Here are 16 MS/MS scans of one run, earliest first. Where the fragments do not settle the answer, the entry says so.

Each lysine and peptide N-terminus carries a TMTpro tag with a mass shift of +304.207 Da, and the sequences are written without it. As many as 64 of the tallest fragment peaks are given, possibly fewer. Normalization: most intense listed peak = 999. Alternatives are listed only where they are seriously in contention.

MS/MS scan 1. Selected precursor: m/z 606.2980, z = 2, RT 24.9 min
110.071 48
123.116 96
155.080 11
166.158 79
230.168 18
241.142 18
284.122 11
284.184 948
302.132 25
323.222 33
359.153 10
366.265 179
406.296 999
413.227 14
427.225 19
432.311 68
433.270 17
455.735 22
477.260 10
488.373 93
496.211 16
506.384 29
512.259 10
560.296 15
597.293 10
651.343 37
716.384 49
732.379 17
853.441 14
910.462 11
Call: GAPADHGPEG
Probability: 75%
Alternative assignments: nothing close
Marked peaks: 110.071: imm. H | 284.122: y3-H2O | 302.132: y3 | 359.153: y4 | 427.225: b6^2 | 433.270: b2 | 455.735: b7^2 | 496.211: y5 | 597.293: parent-H2O^2 | 716.384: b5 | 853.441: b6 | 910.462: b7

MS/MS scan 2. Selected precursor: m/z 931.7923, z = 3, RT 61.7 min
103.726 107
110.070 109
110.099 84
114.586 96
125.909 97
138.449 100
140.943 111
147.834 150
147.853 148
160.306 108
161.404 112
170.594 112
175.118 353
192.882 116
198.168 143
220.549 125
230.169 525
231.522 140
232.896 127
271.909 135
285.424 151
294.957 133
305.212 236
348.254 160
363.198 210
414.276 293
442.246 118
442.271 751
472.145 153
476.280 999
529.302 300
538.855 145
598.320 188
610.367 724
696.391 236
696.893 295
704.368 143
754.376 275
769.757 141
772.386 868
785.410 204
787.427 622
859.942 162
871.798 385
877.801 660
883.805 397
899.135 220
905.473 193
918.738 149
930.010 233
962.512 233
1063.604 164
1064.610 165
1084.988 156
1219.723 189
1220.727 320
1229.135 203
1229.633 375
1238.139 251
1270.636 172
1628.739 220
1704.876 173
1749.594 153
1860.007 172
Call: HSSSS[+79.9663]PVSGTM[+15.9949]DKPVDLSTR at M+1
Probability: 50%
Alternative assignments: HSSS[+79.9663]SPVSGTM[+15.9949]DKPVDLSTR at M+1 20%; HSS[+79.9663]SSPVSGTM[+15.9949]DKPVDLSTR at M+1 20%
The fragments leave the site open.
Marked peaks (first sequence): 110.070: imm. H | 175.118: y1 | 305.212: cleaved tag | 363.198: y3 | 414.276: a1 | 442.271: b1 | 476.280: y4 | 529.302: b2 | 598.320: b3-H2O | 610.367: y8^2 | 772.386: b5-H3PO4 | 787.427: y7 | 1219.723: y8 | 1220.727: y8 iso1

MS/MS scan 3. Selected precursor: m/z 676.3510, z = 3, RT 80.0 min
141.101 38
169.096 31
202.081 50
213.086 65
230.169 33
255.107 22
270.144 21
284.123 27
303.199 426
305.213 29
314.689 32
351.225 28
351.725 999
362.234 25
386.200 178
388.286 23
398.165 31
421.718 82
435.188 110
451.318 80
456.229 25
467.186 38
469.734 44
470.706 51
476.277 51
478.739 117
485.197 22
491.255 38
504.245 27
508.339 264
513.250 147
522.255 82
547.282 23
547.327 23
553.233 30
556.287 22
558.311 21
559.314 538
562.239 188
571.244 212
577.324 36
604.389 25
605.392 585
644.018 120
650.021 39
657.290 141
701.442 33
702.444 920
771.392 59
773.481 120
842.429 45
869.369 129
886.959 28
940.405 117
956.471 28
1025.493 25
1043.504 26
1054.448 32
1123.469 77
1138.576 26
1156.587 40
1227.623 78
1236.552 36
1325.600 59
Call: GGGT[+79.9663]PDANSLAPPGK
Probability: 99%
Alternative assignments: nothing close
Modifications: phosphorylation on T4; Mass error: -3.4 ppm; Order taken from the database: P5-D6, S9-L10
Marked peaks: 141.101: AP-CO internal | 169.096: AP internal | 202.081: NS internal | 213.086: PD internal | 284.123: PDA internal | 303.199: y3^2 | 305.213: cleaved tag | 351.725: y4^2 | 362.234: b1 | 386.200: ANSL internal | 398.165: PDAN internal | 451.318: y1 | 476.277: b3 | 485.197: PDANS internal | 508.339: y2 | 559.314: b4-H3PO4 | 605.392: y3 | 657.290: b4 | 702.444: y4 | 771.392: b6-H3PO4 | 773.481: y5 | 842.429: b7-H3PO4 | 869.369: b6 | 940.405: b7 | 956.471: b8-H3PO4 | 1043.504: b9-H3PO4 | 1054.448: b8 | 1123.469: b9-H2O | 1156.587: b10-H3PO4 | 1227.623: b11-H3PO4 | 1236.552: b10-H2O | 1325.600: b11

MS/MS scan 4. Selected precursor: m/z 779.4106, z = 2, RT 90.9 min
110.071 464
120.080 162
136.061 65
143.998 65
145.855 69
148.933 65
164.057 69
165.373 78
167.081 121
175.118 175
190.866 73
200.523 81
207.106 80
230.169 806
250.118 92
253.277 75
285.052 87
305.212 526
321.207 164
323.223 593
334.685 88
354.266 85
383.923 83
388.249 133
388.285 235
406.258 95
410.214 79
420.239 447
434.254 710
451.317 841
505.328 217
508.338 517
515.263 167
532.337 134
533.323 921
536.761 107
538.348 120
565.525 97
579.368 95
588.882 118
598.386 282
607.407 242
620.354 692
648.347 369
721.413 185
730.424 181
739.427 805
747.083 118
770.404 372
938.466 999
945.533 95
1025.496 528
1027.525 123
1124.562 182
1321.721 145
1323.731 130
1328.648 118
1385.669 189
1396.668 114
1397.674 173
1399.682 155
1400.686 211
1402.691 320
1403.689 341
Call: EVSPY[+79.9663]FK
Probability: 98%
Alternative assignments: nothing close
Modifications: phosphorylation on Y5; Mass error: -4.5 ppm; Order taken from the database: P4-Y5
Marked peaks: 120.080: imm. F | 305.212: cleaved tag | 406.258: a1 | 434.254: b1 | 451.317: y1 | 505.328: a2 | 533.323: b2 | 598.386: y2 | 620.354: b3 | 730.424: parent-H3PO4^2 | 770.404: parent-H2O^2 | 938.466: y4 | 1025.496: y5 | 1124.562: y6

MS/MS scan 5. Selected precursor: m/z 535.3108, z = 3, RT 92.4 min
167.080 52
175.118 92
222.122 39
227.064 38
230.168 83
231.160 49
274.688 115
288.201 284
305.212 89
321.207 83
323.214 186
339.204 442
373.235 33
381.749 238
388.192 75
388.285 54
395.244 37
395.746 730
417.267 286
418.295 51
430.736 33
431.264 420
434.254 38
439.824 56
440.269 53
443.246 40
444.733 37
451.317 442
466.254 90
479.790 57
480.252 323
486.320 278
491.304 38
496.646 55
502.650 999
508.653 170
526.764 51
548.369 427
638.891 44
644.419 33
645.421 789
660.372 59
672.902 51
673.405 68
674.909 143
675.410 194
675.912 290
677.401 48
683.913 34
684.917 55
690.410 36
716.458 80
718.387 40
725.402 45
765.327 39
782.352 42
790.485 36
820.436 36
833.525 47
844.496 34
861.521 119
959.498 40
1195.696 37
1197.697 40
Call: RFS[+79.9663]LAPPK
Probability: 98%
Alternative assignments: nothing close
Modifications: phosphorylation on S3; Mass error: -2.4 ppm; Order taken from the database: F2-S3
Marked peaks: 231.160: b1^2 | 274.688: y2^2 | 305.212: cleaved tag | 323.214: y3^2 | 339.204: b3-H3PO4^2 | 388.192: b3^2 | 395.746: b4-H3PO4^2 | 431.264: b5-H3PO4^2 | 444.733: b4^2 | 451.317: y1 | 479.790: b6-H3PO4^2 | 480.252: b5^2 | 502.650: parent-H3PO4^3 | 548.369: y2 | 645.421: y3 | 677.401: b3-H3PO4 | 716.458: y4 | 790.485: b4-H3PO4 | 861.521: b5-H3PO4 | 959.498: b5

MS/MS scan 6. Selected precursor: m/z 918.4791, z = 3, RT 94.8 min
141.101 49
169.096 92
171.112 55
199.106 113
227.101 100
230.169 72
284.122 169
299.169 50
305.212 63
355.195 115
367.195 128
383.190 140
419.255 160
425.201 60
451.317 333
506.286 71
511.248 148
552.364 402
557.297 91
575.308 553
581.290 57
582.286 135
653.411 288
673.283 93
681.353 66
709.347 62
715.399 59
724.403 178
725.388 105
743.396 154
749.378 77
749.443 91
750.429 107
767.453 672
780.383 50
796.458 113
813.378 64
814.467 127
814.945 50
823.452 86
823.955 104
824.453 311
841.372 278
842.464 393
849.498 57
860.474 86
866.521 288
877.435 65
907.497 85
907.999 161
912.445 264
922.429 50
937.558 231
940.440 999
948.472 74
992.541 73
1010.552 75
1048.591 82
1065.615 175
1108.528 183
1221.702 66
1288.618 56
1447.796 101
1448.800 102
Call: NSS[+79.9663]PAVPAPTPEGVQAVNTTK
Probability: 98%
Alternative assignments: nothing close
Modifications: phosphorylation on S3; Mass error: -5.0 ppm; Order taken from the database: P7-A8, P9-T10, P11-E12, G13-V14
Marked peaks: 141.101: PA-CO internal | 169.096: PA internal | 171.112: AV internal | 199.106: PT internal | 227.101: PE internal | 284.122: PEG internal | 299.169: VQA internal | 305.212: cleaved tag | 367.195: PAPT internal | 383.190: PEGV internal | 419.255: b1 | 425.201: PTPE internal | 451.317: y1 | 506.286: b2 | 511.248: PEGVQ internal | 552.364: y2 | 575.308: b3-H3PO4 | 581.290: PTPEGV internal | 582.286: PEGVQA internal | 653.411: y3 | 673.283: b3 | 715.399: y11-H2O^2 | 724.403: y11^2 | 743.396: b5-H3PO4 | 749.443: y4-H2O | 750.429: y4-NH3 | 767.453: y4 | 813.378: a5 | 814.945: y13-NH3^2 | 823.452: y13^2 | 823.955: y13^2 iso1 | 841.372: b5 | 842.464: b6-H3PO4 | 849.498: y5-NH3 | 866.521: y5 | 907.497: y15^2 | 907.999: y15^2 iso1 | 912.445: a6 | 922.429: b6-H2O | 937.558: y6 | 940.440: b6 | 992.541: y17^2 | 1010.552: b8-H3PO4 | 1048.591: y7-NH3 | 1065.615: y7 | 1108.528: b8 | 1221.702: y9 | 1288.618: b10-H2O | 1447.796: y11 | 1448.800: y11 iso1

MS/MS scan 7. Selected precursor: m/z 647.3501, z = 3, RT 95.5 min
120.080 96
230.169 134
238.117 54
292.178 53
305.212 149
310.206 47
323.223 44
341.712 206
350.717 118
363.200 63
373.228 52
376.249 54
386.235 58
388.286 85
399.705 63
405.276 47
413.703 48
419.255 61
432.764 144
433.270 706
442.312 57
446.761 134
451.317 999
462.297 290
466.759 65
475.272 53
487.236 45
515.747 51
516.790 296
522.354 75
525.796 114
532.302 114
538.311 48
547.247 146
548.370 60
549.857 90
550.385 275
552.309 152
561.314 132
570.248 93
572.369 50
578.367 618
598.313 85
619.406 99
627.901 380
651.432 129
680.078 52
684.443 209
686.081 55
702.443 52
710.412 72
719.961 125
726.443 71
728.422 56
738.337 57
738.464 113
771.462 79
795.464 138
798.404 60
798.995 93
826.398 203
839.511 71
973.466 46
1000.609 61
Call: ASS[+79.9663]PVFGATSTVK
Probability: 90%
Alternative assignments: AS[+79.9663]SPVFGATSTVK 10%
The fragments leave the site open.
Modifications: phosphorylation on S3; Mass error: -1.5 ppm; Order taken from the database: S2-V5, G7-A8
Marked peaks (first sequence): 120.080: imm. F | 305.212: cleaved tag | 376.249: b1 | 451.317: y1 | 532.302: b3-H3PO4 | 550.385: y2 | 651.432: y3 | 728.422: b5-H3PO4 | 738.464: y4 | 798.404: a5 | 826.398: b5 | 839.511: y5 | 973.466: b6

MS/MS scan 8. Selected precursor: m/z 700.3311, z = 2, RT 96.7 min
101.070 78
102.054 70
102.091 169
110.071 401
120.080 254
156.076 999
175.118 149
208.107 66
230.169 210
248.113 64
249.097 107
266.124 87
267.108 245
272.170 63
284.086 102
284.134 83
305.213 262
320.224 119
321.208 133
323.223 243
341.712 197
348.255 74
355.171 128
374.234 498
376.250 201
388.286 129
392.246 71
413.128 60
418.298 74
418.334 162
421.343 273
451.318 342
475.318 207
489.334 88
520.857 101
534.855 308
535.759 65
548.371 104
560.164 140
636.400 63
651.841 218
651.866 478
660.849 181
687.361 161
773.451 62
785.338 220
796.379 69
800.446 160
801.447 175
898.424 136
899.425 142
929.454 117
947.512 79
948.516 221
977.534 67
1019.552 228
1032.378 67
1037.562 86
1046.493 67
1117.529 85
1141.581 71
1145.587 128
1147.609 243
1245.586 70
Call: SPS[+79.9663]ELFAQH
Probability: 65%
Alternative assignments: S[+79.9663]PSELFAQH 30%
The fragments leave the site open.
Marked peaks (first sequence): 101.070: imm. Q | 102.054: imm. E | 110.071: imm. H | 120.080: imm. F | 156.076: y1 | 266.124: y2-H2O | 267.108: y2-NH3 | 284.134: y2 | 305.213: cleaved tag | 355.171: y3 | 392.246: b1 | 687.361: b4-H3PO4 | 785.338: b4 | 800.446: b5-H3PO4 | 898.424: b5 | 899.425: b5 iso1 | 947.512: b6-H3PO4

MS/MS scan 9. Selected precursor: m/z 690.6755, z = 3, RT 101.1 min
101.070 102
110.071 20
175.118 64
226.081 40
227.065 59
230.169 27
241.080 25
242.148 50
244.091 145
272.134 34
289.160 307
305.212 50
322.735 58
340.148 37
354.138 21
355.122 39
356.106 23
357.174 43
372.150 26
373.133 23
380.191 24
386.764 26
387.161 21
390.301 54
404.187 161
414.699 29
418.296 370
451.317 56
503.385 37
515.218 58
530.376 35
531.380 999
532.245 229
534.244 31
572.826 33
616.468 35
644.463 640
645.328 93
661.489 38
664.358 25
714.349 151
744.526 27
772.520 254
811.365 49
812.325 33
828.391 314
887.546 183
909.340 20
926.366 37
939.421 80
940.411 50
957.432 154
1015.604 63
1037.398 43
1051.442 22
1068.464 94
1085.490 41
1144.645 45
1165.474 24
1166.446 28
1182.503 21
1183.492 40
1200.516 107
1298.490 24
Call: LLLQDQENS[+79.9663]LQDNR
Probability: 99%
Alternative assignments: nothing close
Modifications: phosphorylation on S9; Mass error: -3.3 ppm; Order taken from the database: none
Marked peaks: 101.070: imm. Q | 175.118: y1 | 242.148: LQ internal | 244.091: QD internal | 272.134: y2-NH3 | 289.160: y2 | 305.212: cleaved tag | 355.122: DQE-H2O internal | 357.174: LQD internal | 372.150: QDQ internal | 373.133: DQE internal | 387.161: y3-NH3 | 390.301: a1 | 404.187: y3 | 414.699: y7-H3PO4^2 | 418.296: b1 | 503.385: a2 | 515.218: y4-NH3 | 531.380: b2 | 532.245: y4 | 616.468: a3 | 644.463: b3 | 645.328: y5 | 714.349: y6-H3PO4 | 744.526: a4 | 772.520: b4 | 812.325: y6 | 828.391: y7-H3PO4 | 887.546: b5 | 909.340: y7-NH3 | 926.366: y7 | 957.432: y8-H3PO4 | 1015.604: b6 | 1037.398: y8-H2O | 1085.490: y9-H3PO4 | 1144.645: b7 | 1166.446: y9-NH3 | 1200.516: y10-H3PO4 | 1298.490: y10

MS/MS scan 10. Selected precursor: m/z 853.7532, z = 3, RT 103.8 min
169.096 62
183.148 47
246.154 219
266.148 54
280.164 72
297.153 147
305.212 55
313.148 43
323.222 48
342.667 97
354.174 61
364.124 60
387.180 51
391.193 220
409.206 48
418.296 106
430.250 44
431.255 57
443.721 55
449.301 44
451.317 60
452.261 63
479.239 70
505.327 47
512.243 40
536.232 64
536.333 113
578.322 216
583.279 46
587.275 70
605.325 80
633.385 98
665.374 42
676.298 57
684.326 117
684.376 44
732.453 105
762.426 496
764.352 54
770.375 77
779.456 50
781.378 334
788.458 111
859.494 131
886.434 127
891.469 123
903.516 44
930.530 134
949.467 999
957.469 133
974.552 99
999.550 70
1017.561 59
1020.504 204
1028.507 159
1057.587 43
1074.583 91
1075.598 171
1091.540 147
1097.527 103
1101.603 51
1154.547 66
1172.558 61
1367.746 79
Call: GS[+79.9663]FPLAASGPAQAAPAPPPEDAR
Probability: 98%
Alternative assignments: nothing close
Modifications: phosphorylation on S2; Mass error: -4.4 ppm; Order taken from the database: G1-F3, P4-L5, S8-G9, P10-Q12, P15-A16, P19-D21, A22-R23
Marked peaks: 169.096: PA internal | 246.154: y2 | 266.148: PAP internal | 297.153: PAQ internal | 305.212: cleaved tag | 313.148: ASGP internal | 342.667: y6^2 | 354.174: GPAQ internal | 391.193: y7^2 | 431.255: b2-H3PO4 | 536.232: PPPED internal | 578.322: b3-H3PO4 | 587.275: y5 | 676.298: b3 | 684.326: y6 | 764.352: y7-NH3 | 781.378: y7 | 788.458: b5-H3PO4 | 859.494: b6-H3PO4 | 886.434: b5 | 930.530: b7-H3PO4 | 949.467: y9 | 957.469: b6 | 1017.561: b8-H3PO4 | 1020.504: y10 | 1028.507: b7 | 1074.583: b9-H3PO4 | 1091.540: y11 | 1097.527: b8-H2O | 1154.547: b9-H2O | 1172.558: b9

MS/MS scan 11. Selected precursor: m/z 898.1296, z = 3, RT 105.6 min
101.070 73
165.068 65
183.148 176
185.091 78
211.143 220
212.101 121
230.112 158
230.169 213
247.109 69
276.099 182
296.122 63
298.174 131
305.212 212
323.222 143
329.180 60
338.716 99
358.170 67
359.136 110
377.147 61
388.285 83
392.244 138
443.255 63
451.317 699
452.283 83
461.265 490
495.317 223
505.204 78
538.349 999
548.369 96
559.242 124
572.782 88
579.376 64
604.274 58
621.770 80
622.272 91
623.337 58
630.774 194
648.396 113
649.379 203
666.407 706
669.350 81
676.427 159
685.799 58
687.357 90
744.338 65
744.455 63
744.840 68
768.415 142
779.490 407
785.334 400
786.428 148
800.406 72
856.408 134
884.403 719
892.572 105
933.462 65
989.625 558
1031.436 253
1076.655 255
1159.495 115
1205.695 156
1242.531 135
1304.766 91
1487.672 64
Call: SS[+79.9663]PEVM[+15.9949]QTQVESPLLQSK
Probability: 98%
Alternative assignments: nothing close
Modifications: phosphorylation on S2 and oxidation on M6; Mass error: -0.7 ppm; Order taken from the database: P3-E4, T8-Q9
Marked peaks: 101.070: imm. Q | 183.148: PL-CO internal | 185.091: SP internal | 211.143: PL internal | 212.101: QT-H2O internal | 230.112: QT internal | 247.109: VM[+15.9949] internal | 276.099: M[+15.9949]Q internal | 298.174: SPL internal | 305.212: cleaved tag | 329.180: TQV internal | 358.170: QTQ internal | 359.136: M[+15.9949]QT-H2O internal | 377.147: M[+15.9949]QT internal | 392.244: b1 | 451.317: y1 | 452.283: PLLQ internal | 461.265: b2-H3PO4 | 495.317: y6^2 | 505.204: M[+15.9949]QTQ internal | 538.349: y2 | 559.242: b2 | 648.396: y3-H2O | 649.379: y3-NH3 | 666.407: y3 | 687.357: b4-H3PO4 | 779.490: y4 | 785.334: b4 | 786.428: b5-H3PO4 | 856.408: a5 | 884.403: b5 | 892.572: y5 | 933.462: b6-H3PO4 | 989.625: y6 | 1031.436: b6 | 1076.655: y7 | 1159.495: b7 | 1205.695: y8 | 1242.531: b8-H2O | 1304.766: y9 | 1487.672: b10

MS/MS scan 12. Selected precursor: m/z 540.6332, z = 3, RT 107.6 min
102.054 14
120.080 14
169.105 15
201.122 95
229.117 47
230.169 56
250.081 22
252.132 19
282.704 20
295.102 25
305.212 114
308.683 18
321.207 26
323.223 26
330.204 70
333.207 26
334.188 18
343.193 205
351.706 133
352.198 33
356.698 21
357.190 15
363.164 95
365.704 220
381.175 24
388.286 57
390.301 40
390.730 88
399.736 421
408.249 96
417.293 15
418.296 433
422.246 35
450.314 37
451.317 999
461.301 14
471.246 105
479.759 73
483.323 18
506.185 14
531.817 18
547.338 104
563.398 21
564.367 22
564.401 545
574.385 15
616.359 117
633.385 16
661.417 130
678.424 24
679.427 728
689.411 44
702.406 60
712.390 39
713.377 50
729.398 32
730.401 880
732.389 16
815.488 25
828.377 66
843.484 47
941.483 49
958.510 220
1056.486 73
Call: LES[+79.9663]NIDLK
Probability: 99%
Alternative assignments: nothing close
Modifications: phosphorylation on S3; Mass error: -3.1 ppm; Order taken from the database: S3-N4
Marked peaks: 102.054: imm. E | 201.122: ID-CO internal | 229.117: ID internal | 282.704: y2^2 | 305.212: cleaved tag | 390.301: a1 | 418.296: b1 | 451.317: y1 | 547.338: b2 | 564.401: y2 | 616.359: b3-H3PO4 | 661.417: y3-H2O | 679.427: y3 | 730.401: b4-H3PO4 | 828.377: b4 | 843.484: b5-H3PO4 | 958.510: b6-H3PO4 | 1056.486: b6

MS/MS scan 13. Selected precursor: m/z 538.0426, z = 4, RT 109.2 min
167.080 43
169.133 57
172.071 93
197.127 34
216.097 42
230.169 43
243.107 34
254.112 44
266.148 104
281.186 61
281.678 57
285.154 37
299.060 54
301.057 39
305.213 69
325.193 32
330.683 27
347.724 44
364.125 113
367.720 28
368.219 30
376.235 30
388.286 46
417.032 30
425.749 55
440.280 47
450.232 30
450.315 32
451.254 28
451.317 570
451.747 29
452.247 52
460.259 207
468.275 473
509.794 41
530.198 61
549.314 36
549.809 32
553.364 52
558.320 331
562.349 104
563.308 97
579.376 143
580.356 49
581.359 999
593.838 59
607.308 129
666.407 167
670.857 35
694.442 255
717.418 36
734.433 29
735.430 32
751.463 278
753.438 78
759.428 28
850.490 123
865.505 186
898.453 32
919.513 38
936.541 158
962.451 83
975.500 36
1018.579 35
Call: YLLGNAPVS[+79.9663]PSSQK
Probability: 99%
Alternative assignments: nothing close
Modifications: phosphorylation on S9; Mass error: -3.0 ppm; Order taken from the database: P7-S9
Marked peaks: 169.133: PV-CO internal | 172.071: GN internal | 197.127: PV internal | 216.097: SQ internal | 243.107: GNA internal | 281.678: y2-NH3^2 | 285.154: LGN internal | 305.213: cleaved tag | 325.193: y3-NH3^2 | 364.125: PVS[+79.9663] internal | 368.219: y4-H2O^2 | 425.749: y5^2 | 440.280: a1 | 451.317: y1 | 460.259: y6-H3PO4^2 | 468.275: b1 | 509.794: y7-H3PO4^2 | 553.364: a2 | 558.320: y8-H3PO4^2 | 562.349: y2-NH3 | 579.376: y2 | 581.359: b2 | 593.838: y9-H3PO4^2 | 607.308: y8^2 | 666.407: y3 | 694.442: b3 | 735.430: y4-H2O | 751.463: b4 | 753.438: y4 | 850.490: y5 | 865.505: b5 | 919.513: b6-NH3 | 936.541: b6 | 1018.579: y7-H3PO4

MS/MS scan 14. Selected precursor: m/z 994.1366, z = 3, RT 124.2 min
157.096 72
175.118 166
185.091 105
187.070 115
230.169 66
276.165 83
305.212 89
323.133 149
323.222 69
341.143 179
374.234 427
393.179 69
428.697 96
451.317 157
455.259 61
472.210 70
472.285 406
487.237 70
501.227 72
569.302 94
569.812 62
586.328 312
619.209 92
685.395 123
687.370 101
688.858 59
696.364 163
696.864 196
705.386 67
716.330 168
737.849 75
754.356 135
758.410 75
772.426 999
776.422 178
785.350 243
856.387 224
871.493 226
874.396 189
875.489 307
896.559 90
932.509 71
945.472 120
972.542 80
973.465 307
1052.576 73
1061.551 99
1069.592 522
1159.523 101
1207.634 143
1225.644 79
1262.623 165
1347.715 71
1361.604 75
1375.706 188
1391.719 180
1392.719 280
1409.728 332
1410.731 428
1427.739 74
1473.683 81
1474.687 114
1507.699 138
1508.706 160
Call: S[+79.9663]PFSAVGESNLPSSS[+79.9663]PTVSVNPVTR
Probability: 90%
Alternative assignments: S[+79.9663]PFSAVGESNLPSS[+79.9663]SPTVSVNPVTR 5%
The fragments leave the site open.
Modifications: phosphorylation on S1 and phosphorylation on S15; Mass error: -2.4 ppm; Order taken from the database: P2-F3, S4-A5, G7-E8, S9-L11, P12-S15, P22-V23
Marked peaks (first sequence): 157.096: VG internal | 175.118: y1 | 185.091: PS internal | 187.070: GE internal | 276.165: y2 | 305.212: cleaved tag | 455.259: y4-NH3 | 472.210: b1 | 472.285: y4 | 569.302: y5-NH3 | 569.812: y11-H3PO4^2 | 586.328: y5 | 685.395: y6 | 705.386: b4-H3PO4 | 716.330: b3 | 754.356: y14^2 | 772.426: y7 | 776.422: b5-H3PO4 | 785.350: b4-H2O | 856.387: b5-H2O | 871.493: y8 | 874.396: b5 | 875.489: b6-H3PO4 | 932.509: b7-H3PO4 | 945.472: a6 | 972.542: y9 | 973.465: b6 | 1052.576: y10-NH3 | 1061.551: b8-H3PO4 | 1069.592: y10 | 1159.523: b8 | 1225.644: y12-H3PO4 | 1262.623: b10-H3PO4 | 1375.706: b11-H3PO4 | 1409.728: y14-H3PO4 | 1410.731: y14-H3PO4 iso1 | 1473.683: b11 | 1474.687: b11 iso1 | 1507.699: y14 | 1508.706: y14 iso1

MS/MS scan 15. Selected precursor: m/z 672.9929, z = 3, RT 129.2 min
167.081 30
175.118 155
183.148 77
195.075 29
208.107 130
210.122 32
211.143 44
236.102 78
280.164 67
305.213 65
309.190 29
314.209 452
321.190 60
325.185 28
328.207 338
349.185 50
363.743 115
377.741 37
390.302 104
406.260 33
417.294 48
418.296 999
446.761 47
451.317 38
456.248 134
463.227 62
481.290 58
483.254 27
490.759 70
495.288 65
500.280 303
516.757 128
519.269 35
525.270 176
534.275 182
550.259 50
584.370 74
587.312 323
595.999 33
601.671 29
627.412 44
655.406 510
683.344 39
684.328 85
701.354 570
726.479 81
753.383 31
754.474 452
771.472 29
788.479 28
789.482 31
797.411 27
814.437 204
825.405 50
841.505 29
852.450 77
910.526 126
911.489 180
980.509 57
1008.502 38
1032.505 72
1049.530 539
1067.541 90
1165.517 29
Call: IPS[+79.9663]AVSS[+79.9663]PLNSPLDR
Probability: 98%
Alternative assignments: nothing close
Modifications: phosphorylation on S3 and phosphorylation on S7; Mass error: -4.3 ppm; Order taken from the database: P2-A4, S6-S7, P12-D14
Marked peaks: 175.118: y1 | 183.148: PL-CO internal | 211.143: PL internal | 305.213: cleaved tag | 325.185: PLN internal | 390.302: a1 | 418.296: b1 | 456.248: y8^2 | 483.254: y4-NH3 | 490.759: y9-H3PO4^2 | 500.280: y4 | 534.275: y10-H3PO4^2 | 584.370: b3-H3PO4 | 587.312: y5 | 655.406: b4-H3PO4 | 683.344: y6-H2O | 684.328: y6-NH3 | 701.354: y6 | 753.383: b4 | 754.474: b5-H3PO4 | 797.411: y7-NH3 | 814.437: y7 | 841.505: b6-H3PO4 | 852.450: b5 | 911.489: y8 | 980.509: y9-H3PO4 | 1008.502: b7-H3PO4 | 1067.541: y10-H3PO4 | 1165.517: y10

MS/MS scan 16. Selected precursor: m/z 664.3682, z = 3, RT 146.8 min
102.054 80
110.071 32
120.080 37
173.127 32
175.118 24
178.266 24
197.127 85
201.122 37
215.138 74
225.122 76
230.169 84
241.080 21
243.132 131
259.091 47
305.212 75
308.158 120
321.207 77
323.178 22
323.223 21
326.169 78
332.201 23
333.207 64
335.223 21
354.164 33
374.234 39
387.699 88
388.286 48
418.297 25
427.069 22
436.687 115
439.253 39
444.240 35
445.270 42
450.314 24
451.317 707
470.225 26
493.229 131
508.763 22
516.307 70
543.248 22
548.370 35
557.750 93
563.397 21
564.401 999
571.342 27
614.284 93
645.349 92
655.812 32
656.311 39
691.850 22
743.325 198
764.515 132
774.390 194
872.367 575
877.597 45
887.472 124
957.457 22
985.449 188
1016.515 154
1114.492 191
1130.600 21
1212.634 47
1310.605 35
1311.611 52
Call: S[+79.9663]AAEELELTVLK
Probability: 99%
Alternative assignments: nothing close
Modifications: phosphorylation on S1; Mass error: -2.9 ppm; Order taken from the database: S1-A2, T9-V10
Marked peaks: 102.054: imm. E | 173.127: TV-CO internal | 197.127: LT-H2O internal | 201.122: TV internal | 215.138: LT internal | 225.122: EL-H2O internal | 241.080: EE-H2O internal | 243.132: EL internal | 259.091: EE internal | 305.212: cleaved tag | 445.270: b2-H3PO4 | 451.317: y1 | 516.307: b3-H3PO4 | 543.248: b2 | 564.401: y2 | 614.284: b3 | 645.349: b4-H3PO4 | 743.325: b4 | 764.515: y4 | 774.390: b5-H3PO4 | 872.367: b5 | 877.597: y5 | 887.472: b6-H3PO4 | 957.457: a6 | 985.449: b6 | 1016.515: b7-H3PO4 | 1114.492: b7 | 1310.605: b9-H2O | 1311.611: b9-H2O iso1

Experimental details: Phosphoproteomics runs (pSer/pThr/pTyr) of TMT-labelled multiplexed samples, acquired in several TMT batches, each fractionated before LC-MS. Experimental condition: fraction: 7. The enzyme used for digestion was trypsin. Spectra were acquired by HCD fragmentation.